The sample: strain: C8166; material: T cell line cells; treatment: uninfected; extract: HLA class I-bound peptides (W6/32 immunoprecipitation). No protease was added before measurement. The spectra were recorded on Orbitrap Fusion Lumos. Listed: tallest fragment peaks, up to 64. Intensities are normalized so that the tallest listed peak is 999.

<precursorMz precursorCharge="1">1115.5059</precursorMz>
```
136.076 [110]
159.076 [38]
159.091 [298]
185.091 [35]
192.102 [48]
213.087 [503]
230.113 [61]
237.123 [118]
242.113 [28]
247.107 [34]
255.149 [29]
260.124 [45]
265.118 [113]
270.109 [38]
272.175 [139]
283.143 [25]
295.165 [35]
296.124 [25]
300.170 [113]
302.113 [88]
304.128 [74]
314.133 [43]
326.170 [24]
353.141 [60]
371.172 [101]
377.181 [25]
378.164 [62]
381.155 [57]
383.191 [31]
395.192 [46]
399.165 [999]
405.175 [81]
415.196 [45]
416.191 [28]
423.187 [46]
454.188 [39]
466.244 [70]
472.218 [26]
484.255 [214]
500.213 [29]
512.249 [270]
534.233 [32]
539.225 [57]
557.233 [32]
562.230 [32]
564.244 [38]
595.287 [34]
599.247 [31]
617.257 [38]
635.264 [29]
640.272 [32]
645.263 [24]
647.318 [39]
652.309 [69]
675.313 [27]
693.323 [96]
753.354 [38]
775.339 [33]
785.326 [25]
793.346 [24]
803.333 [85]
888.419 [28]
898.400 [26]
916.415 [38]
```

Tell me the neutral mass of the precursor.
A neutral mass of 1114.499 Da follows from (m/z − 1.00728) × 1.

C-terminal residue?
Y, that is, tyrosine.

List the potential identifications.
  YTGTPDWLY	very high

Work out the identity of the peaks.
136.076: imm(Y) | 159.091: imm(W) | 237.123: a2 | 242.113: int TGT-H2O | 260.124: int TGT | 265.118: b2 | 295.165: y2 | 296.124: int TPD-H2O | 314.133: int TPD | 395.192: a4 | 399.165: int PDW | 405.175: b4-H2O | 415.196: int DWL | 423.187: b4 | 500.213: int TPDW | 512.249: int PDWL | 617.257: b6-H2O | 635.264: b6 | 675.313: y5-H2O | 693.323: y5 | 803.333: b7-H2O | 916.415: b8-H2O